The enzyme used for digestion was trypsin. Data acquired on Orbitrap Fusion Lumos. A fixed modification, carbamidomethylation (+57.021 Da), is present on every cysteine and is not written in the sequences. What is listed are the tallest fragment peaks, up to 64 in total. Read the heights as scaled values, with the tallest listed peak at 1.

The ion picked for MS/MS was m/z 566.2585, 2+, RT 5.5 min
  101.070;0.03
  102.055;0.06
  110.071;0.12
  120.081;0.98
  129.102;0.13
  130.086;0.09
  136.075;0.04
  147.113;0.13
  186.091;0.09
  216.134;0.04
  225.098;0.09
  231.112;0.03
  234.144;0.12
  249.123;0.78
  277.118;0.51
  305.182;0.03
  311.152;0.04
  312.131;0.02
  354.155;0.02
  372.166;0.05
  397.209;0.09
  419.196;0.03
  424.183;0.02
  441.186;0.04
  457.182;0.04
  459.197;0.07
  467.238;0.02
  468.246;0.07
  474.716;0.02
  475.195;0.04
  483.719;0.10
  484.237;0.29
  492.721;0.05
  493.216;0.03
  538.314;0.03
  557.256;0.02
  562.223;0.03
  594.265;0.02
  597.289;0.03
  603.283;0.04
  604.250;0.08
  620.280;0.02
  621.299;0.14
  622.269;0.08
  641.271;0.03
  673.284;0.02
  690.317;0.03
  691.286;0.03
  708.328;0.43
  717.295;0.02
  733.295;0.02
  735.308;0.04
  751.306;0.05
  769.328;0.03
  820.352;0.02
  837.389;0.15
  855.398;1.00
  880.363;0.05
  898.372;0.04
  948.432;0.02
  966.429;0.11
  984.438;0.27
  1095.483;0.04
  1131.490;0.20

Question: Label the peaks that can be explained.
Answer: 147.11 [y1 +K] | 234.14 [y2 +S] | 397.21 [y3 +Y] | 484.24 [y4 +S] | 621.30 [y5 +H] | 311.15 [y5 2+] | 708.33 [y6 +S] | 855.40 [y7 +F] | 984.44 [y8 +E] | 492.72 [y8 2+] | 277.12 [b2 +FE] | 424.18 [b3 +F] | 735.31 [b6 +SHS] | 898.37 [b7 +Y] | 129.10 [y1-H2O] | 130.09 [y1-NH3] | 216.13 [y2-H2O] | 603.28 [y5-H2O] | 690.32 [y6-H2O] | 837.39 [y7-H2O] | 419.20 [y7-H2O 2+] | 966.43 [y8-H2O] | 483.72 [y8-H2O 2+] | 717.30 [b6-H2O] | 880.36 [b7-H2O] | 249.12 [a2] | 557.26 [precursor-H2O 2+] | 225.10 [internal SH] | 312.13 [internal SHS] | 354.16 [internal FSH-H2O] | 372.17 [internal FSH] | 459.20 [internal FSHS] | 475.20 [internal SHSY] | 102.06 [E immonium] | 110.07 [H immonium] | 120.08 [F immonium] | 136.08 [Y immonium]

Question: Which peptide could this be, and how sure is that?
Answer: FEFSHSYSK
ID confidence: near certain

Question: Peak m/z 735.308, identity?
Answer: The ion b6 gives the peak at m/z 735.308; it corresponds to the first 6 residues (FEFSHS), charge 1+.

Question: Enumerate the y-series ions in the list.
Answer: y1, y2, y3, y4, y5, y6, y7 and y8.

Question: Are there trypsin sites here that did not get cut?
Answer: No missed cleavages.